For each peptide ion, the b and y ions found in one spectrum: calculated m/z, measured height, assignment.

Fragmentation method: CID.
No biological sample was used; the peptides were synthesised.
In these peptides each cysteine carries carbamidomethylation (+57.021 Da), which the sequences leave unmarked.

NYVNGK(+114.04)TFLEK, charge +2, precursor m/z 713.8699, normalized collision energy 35
656.85(999) <y10++>; 548.25(889) <b5>; 1050.56(889) <y8>; 575.32(679) <y9++>; 1149.63(549) <y9>;
936.51(509) <y7>; 377.18(480) <b3>; 389.24(480) <y3>; 637.36(300) <y5>; 536.31(270) <y4>;
278.11(250) <b2>; 1280.63(150) <b10>; 1038.50(140) <b8>; 525.78(120) <y8++>; 1151.58(110) <b9>;
491.22(90) <b4>; 790.38(90) <b6>; 879.49(90) <y6>; 519.75(80) <b8++>; 576.30(80) <b9++>;
891.43(80) <b7>; 468.76(70) <y7++>; 276.16(30) <y2>; 440.25(30) <y6++>; 319.18(10) <y5++>;
640.82(10) <b10++>

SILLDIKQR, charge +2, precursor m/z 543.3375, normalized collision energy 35
443.28(999) <y7++>; 659.38(440) <y5>; 772.47(320) <y6>; 885.55(230) <y7>; 314.21(210) <b3>;
386.74(180) <y6++>; 431.27(170) <y3>; 201.12(160) <b2>; 303.18(120) <y2>; 427.29(90) <b4>;
499.82(90) <y8++>; 175.12(80) <y1>; 911.56(70) <b8>; 330.20(50) <y5++>; 272.68(40) <y4++>;
655.40(40) <b6>; 456.28(30) <b8++>

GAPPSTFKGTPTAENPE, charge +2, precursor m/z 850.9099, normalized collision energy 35
786.88(999) <y15++>; 1456.71(140) <b15>; 757.34(100) <y7>; 944.48(100) <b10>; 359.16(50) <y3>;
777.38(50) <b16++>; 1342.66(40) <b14>; 658.32(30) <b7>; 822.40(30) <y16++>; 1213.62(30) <b13>;
1475.70(30) <y14>; 245.11(20) <y2>; 728.86(20) <b15++>; 1142.58(20) <b12>; 472.75(10) <b10++>;
559.24(10) <y5>; 671.84(10) <b14++>; 915.41(10) <y9>

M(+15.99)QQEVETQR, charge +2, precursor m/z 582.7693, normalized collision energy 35
533.20(999) <b4>; 761.31(729) <b6>; 632.27(629) <b5>; 889.44(569) <y7>; 404.16(559) <b3>;
276.10(230) <b2>; 303.18(80) <y2>; 862.36(40) <b7>; 990.42(40) <b8>; 175.12(30) <y1>;
1017.50(30) <y8>; 445.22(20) <y7++>; 509.25(20) <y8++>

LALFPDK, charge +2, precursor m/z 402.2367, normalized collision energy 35
619.34(999) <y5>; 185.13(370) <b2>; 506.26(220) <y4>; 690.38(110) <y6>; 359.19(100) <y3>;
298.21(80) <b3>; 253.63(50) <y4++>; 310.18(40) <y5++>; 445.28(30) <b4>

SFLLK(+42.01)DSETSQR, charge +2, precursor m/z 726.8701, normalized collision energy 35
822.36(999) <y7>; 992.46(739) <y8>; 609.82(529) <y10++>; 491.26(480) <y4>; 631.38(390) <b5>;
707.33(330) <y6>; 1105.55(320) <y9>; 348.19(300) <b3>; 390.21(300) <y3>; 962.48(260) <b8>;
553.28(250) <y9++>; 1063.53(230) <b9>; 746.41(180) <b6>; 461.28(170) <b4>; 620.30(140) <y5>;
303.18(120) <y2>; 235.11(110) <b2>; 833.44(90) <b7>; 1278.62(90) <b11>; 1218.63(70) <y10>;
496.74(60) <y8++>; 1150.56(60) <b10>; 683.35(30) <y11++>; 639.81(10) <b11++>

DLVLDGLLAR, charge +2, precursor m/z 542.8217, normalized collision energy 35
757.46(999) <y7>; 644.37(519) <y6>; 328.19(470) <b3>; 229.12(350) <b2>; 856.53(340) <y8>;
428.77(260) <y8++>; 529.35(240) <y5>; 441.27(220) <b4>; 839.49(200) <b8>; 359.24(190) <y3>;
246.16(170) <y2>; 726.40(140) <b7>; 472.32(80) <y4>; 556.30(80) <b5>; 910.52(70) <b9>;
485.31(50) <y9++>; 613.32(30) <b6>; 175.12(20) <y1>; 379.23(10) <y7++>